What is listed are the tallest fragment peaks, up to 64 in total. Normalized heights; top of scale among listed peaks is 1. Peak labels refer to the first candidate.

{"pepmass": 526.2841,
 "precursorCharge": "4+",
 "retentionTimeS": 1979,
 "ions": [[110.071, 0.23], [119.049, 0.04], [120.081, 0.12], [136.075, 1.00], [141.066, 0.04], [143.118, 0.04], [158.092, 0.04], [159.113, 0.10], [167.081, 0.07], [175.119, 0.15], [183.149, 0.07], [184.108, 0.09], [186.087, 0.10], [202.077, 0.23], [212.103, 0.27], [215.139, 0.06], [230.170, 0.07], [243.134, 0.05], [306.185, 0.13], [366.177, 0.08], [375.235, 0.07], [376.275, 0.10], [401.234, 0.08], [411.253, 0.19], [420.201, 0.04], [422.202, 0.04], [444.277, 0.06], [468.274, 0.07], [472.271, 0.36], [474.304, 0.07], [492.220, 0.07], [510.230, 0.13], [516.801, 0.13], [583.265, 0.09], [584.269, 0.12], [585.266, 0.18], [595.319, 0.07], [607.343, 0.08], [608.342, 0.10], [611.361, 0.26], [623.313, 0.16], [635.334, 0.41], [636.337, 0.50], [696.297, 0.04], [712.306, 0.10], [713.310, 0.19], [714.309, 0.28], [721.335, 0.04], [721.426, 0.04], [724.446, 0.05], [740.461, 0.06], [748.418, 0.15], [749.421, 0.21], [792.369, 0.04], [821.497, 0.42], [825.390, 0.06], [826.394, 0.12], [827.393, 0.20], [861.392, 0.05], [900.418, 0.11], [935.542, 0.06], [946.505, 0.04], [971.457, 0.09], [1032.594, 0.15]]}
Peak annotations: 110.071 (imm(H)) | 136.075 (imm(Y)) | 158.092 (y1-NH3) | 175.119 (y1) | 184.108 (int(PN-CO)) | 186.087 (int(GGA)) | 212.103 (int(PN)) | 306.185 (y5²⁺) | 366.177 (b3) | 375.235 (y3) | 411.253 (y7²⁺) | 422.202 (b8²⁺) | 468.274 (y8²⁺) | 474.304 (y4) | 492.220 (b5-H2O) | 510.230 (b5) | 516.801 (y9²⁺) | 595.319 (a6) | 611.361 (y5) | 623.313 (b6) | 724.446 (y6) | 821.497 (y7) | 825.390 (b8-H2O) | 900.418 (b9) | 935.542 (y8) | 971.457 (b10) | 1032.594 (y9)
First choice: DLHSGLYGGAVPNPIHVLSR [secure]
Modified residues: none
Elemental formula: C94H148N28O27
Theoretical neutral mass: 2101.1069 Da
Cleavages seen: 14 of 19
Stretches of unproven order: D1-H3, S4-G5, Y7-G8, L18-S19

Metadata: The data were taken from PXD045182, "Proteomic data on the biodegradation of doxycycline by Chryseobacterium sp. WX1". Sample species: Chryseobacterium sp. P567. Sample conditions: strain: WX1; material: cells; time: 24 h; medium: doxycycline degradation medium. The digesting enzyme was trypsin. Acquisition details: instrument Orbitrap Exploris 480, fragmentation HCD.